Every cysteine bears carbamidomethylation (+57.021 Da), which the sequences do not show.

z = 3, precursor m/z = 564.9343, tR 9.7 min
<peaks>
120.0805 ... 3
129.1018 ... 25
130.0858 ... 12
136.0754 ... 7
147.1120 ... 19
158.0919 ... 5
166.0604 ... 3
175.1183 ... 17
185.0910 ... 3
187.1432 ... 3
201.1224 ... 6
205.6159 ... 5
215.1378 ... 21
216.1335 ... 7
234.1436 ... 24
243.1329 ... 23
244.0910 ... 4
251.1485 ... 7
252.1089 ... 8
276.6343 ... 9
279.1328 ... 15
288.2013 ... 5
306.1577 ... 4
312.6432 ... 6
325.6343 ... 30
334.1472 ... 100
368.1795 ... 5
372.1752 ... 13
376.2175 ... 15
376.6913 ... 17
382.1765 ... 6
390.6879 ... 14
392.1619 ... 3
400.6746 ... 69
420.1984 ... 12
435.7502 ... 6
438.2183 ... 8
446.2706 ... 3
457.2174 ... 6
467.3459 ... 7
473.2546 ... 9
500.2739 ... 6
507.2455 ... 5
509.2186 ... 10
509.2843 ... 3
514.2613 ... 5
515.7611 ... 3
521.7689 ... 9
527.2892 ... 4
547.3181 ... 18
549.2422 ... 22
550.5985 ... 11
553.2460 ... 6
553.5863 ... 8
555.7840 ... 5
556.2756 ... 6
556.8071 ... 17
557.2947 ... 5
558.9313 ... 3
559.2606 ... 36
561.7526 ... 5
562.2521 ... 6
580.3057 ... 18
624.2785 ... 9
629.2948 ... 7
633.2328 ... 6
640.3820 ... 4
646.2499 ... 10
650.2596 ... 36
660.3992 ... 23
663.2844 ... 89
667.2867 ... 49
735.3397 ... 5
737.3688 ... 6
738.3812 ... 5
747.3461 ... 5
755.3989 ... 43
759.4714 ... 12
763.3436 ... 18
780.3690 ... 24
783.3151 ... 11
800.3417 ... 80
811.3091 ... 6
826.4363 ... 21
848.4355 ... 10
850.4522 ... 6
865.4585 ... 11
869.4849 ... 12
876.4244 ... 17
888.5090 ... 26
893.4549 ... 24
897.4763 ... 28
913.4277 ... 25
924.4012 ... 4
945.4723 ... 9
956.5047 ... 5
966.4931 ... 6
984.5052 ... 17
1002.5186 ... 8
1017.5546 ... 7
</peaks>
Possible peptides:
- (+43.01)-RTHNDIIHNENMR (confident, 99%)
Molecular formula: C67H109N27O23S | Error: -5.9 ppm | Bond coverage: 11 of 12 | Species: Homo sapiens | Observed mass: 1691.781 Da | Order not shown by the fragments: T2-H3
Matched peaks: 158.0919: y1-17; 175.1183: y1; 244.0910: NE internal; 251.1485: IH internal; 252.1089: HN internal; 276.6343: b4^2+; 306.1577: y2; 325.6343: b5-17^2+; 334.1472: b5^2+; 382.1765: b6-17^2+; 390.6879: b6^2+; 392.1619: y6-17^2+; 400.6746: y6^2+; 420.1984: y3; 438.2183: b3; 457.2174: y7^2+; 507.2455: b8-17^2+; 515.7611: b8^2+; 549.2422: y4; 558.9313: parent-18^3+; 559.2606: parent-17^3+; 650.2596: b5-17; 663.2844: y5; 667.2867: b5; 747.3461: y12^2+; 763.3436: b6-17; 780.3690: b6; 783.3151: y6-17; 800.3417: y6; 865.4585: a7; 876.4244: b7-17; 893.4549: b7; 913.4277: y7

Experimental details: Material from Homo sapiens was analysed. Experimental condition: run type: fraction series; strain: HEK293; material: cells; dose: 1 mg peptide; fraction: 04. Cleavage enzyme: trypsin. Fragmentation by HCD.